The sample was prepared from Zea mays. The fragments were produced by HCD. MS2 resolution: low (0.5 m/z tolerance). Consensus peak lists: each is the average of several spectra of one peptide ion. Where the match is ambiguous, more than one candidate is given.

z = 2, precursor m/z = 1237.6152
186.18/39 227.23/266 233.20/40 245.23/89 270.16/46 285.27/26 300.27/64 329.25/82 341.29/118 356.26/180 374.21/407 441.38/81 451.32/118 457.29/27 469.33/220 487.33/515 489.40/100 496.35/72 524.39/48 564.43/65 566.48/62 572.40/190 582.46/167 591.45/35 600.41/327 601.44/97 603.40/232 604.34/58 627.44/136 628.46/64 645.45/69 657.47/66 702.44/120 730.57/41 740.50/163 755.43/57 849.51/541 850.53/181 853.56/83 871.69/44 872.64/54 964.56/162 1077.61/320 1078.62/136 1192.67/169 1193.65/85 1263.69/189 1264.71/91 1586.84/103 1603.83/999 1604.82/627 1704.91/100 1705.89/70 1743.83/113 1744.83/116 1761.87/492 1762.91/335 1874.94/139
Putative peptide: LLMELIGTPNEADLDFVNENAR [99%]
Theoretical neutral mass: 2473.2159 Da; Intensity explained: 76%; Residues the ladder does not order: M3-E4, P9-E11, E19-R22
Identified fragments: b2 at 227.23, b3-NH3 at 341.29, b4-H2O at 469.33, b4 at 487.33, y4 at 489.40, a5 at 572.40, b5-H2O at 582.46, b5 at 600.41, b5 13C at 601.44, y5 at 603.40, y5 13C at 604.34, y6 at 702.44, y7 at 849.51, y7 13C at 850.53, b8-H2O at 853.56, b8 at 871.69, y16-H2O^2 at 872.64, y8 at 964.56, y9 at 1077.61, y9 13C at 1078.62, y10 at 1192.67, y10 13C at 1193.65, y11 at 1263.69, y14-NH3 at 1586.84, y14 at 1603.83, y14 13C at 1604.82, y15 at 1704.91, y15 13C at 1705.89, y16-H2O at 1743.83, y16 at 1761.87, y16 13C at 1762.91, y17 at 1874.94